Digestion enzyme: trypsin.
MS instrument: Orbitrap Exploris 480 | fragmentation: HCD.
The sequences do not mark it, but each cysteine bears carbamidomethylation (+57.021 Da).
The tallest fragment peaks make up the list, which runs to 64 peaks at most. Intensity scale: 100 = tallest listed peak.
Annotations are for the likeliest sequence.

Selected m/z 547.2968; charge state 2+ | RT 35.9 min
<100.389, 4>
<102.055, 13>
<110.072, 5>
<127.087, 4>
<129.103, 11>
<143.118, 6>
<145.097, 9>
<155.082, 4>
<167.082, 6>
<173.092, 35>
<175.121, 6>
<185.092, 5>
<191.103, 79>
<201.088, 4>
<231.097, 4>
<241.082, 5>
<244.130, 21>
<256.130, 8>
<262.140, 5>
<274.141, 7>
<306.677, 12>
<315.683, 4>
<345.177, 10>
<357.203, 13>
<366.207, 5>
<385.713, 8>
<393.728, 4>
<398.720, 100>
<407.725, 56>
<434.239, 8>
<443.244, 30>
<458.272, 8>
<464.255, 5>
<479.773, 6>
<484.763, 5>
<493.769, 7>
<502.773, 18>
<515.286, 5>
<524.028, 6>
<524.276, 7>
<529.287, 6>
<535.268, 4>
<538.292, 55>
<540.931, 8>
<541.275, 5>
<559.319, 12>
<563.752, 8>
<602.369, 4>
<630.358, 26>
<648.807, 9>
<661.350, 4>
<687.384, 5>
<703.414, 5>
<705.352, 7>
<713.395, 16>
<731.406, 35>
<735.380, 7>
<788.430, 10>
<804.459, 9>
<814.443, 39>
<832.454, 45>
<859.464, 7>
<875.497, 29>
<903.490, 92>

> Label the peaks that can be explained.
y2+: 191.103
y3+: 262.140
y6+: 535.268
b4+: 458.272
b5+: 559.319
b6+: 630.358
b6++: 315.683
b7+: 731.406
b7++: 366.207
b8+: 832.454
b9+: 903.490
b10++: 502.773
y2-H2O+: 173.092
y3-H2O+: 244.130
y4-H2O+: 345.177
b6-H2O++: 306.677
b7-H2O+: 713.395
b7-H2O++: 357.203
b8-H2O+: 814.443
b8-H2O++: 407.725
b9-H2O++: 443.244
b10-H2O++: 493.769
a7+: 703.414
a8+: 804.459
a9+: 875.497
p-H2O++: 538.292
internal-TAT-H2O: 256.130
internal-TAT: 274.141

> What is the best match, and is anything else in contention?
RTTVTATTATA 99%

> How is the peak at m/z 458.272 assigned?
m/z 458.272: b4+, the first 4 residues (RTTV), charge 1+.